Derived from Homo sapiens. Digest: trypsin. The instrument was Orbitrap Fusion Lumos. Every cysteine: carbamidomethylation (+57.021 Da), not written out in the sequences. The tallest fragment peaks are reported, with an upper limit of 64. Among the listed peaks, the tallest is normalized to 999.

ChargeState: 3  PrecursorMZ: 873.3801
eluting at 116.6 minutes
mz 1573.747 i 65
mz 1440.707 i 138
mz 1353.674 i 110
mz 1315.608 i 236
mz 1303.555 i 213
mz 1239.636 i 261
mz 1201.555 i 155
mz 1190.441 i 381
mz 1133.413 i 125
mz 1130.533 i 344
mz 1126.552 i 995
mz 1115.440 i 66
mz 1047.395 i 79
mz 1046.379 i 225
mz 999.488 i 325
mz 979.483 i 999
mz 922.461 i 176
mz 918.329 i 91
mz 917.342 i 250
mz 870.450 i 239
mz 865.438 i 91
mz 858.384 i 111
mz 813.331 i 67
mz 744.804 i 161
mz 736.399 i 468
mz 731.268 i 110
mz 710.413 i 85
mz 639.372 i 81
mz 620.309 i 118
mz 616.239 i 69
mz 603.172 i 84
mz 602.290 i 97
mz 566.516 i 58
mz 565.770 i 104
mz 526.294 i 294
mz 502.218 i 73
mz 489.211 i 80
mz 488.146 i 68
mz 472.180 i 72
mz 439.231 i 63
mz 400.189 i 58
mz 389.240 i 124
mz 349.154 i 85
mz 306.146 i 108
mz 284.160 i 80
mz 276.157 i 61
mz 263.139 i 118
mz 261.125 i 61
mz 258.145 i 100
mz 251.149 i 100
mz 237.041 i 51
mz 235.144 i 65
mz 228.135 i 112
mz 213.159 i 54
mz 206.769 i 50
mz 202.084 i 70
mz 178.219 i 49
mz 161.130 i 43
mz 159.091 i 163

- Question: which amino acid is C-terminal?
  Lysine, K.

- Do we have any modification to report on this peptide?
  No modification to report.

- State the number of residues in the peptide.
  Its length is 22 residues.

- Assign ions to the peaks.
  276.157: y2, 389.240: y3, 526.294: y4, 639.372: y5, 710.413: y6, 870.450: y7, 999.488: y8, 1130.533: y9, 565.770: y9++, 1201.555: y10, 1315.608: y11, 616.239: b5, 731.268: b6, 917.342: b7, 1046.379: b8, 1133.413: b9, 1190.441: b10, 744.804: b13++, 1115.440: b19++, 258.145: y2-H2O, 488.146: int PDCD, 603.172: int PDCDD, 159.091: Imm-W

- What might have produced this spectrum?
  KPDCDDWESGLNAMECALHLEK
Certainty: 0.99
Looks chimeric with: SAFSNLFGGEPLSYTR, 2+, precursor 873.43. Ions: 306.146: b3, 439.231: y3, 736.399: y6, 865.438: y7, 922.461: y8, 979.483: y9, 1126.552: y10, 1239.636: y11, 1353.674: y12, 1440.707: y13